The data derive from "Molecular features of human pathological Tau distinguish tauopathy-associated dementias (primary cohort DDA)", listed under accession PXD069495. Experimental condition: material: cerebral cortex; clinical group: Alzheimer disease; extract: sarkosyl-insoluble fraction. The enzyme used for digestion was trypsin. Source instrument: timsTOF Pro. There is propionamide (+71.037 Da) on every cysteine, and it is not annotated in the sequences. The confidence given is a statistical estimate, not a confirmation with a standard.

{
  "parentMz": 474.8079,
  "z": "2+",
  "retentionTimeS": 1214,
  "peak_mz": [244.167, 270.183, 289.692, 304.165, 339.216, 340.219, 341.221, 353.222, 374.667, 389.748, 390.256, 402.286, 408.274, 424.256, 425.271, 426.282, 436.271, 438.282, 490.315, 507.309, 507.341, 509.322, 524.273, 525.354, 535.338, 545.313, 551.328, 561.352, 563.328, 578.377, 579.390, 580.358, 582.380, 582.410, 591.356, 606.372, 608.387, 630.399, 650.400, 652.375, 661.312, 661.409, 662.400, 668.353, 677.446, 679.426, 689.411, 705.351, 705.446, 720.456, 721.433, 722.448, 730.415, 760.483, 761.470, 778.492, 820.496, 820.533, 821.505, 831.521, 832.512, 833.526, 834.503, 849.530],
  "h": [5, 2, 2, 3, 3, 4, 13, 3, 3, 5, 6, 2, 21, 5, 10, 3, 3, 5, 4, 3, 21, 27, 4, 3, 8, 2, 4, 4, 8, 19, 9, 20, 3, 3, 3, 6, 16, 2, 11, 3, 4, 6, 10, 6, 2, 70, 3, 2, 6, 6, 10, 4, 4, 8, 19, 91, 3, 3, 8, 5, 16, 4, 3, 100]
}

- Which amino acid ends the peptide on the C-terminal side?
  K, that is, lysine.

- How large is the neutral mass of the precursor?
  947.601 Da, where the mass equals 2 times (m/z − 1.00728).

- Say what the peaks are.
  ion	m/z
y2	244.167
y3	341.221
y4	424.256
y5	580.358
y6	679.426
y6++	340.219
y7	778.492
y7++	389.748
y8	849.530
y8++	425.271
b3	270.183
b5	525.354
b6	608.387
b7	705.446
b7++	353.222
y5-NH3	563.328
y6-H2O	661.409
y6-NH3	662.400
y7-H2O	760.483
y7-NH3	761.470
y8-H2O	831.521
y8-NH3	832.512
b5-H2O	507.341
b6-NH3	591.356
a7	677.446
int. VRT(-h2o)	339.216
int. AVVR	426.282
int. VRT(-h2o)P	436.271
int. VVRT(-h2o)	438.282

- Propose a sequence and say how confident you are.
  VAVVRT(-h2o)PPK, probability 85%; other, probability 15%

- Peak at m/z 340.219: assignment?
  The ion at m/z 340.219 is y6++, corresponding to the last 6 residues (VRTPPK), charge 2+.

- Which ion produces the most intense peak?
  The ion y8 accounts for m/z 849.530: the last 8 residues (AVVRTPPK), charge 1+.

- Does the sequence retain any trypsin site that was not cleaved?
  Missed sites: 1, after R5.

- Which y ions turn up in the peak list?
  y2, y3, y4, y5, y6, y7 and y8.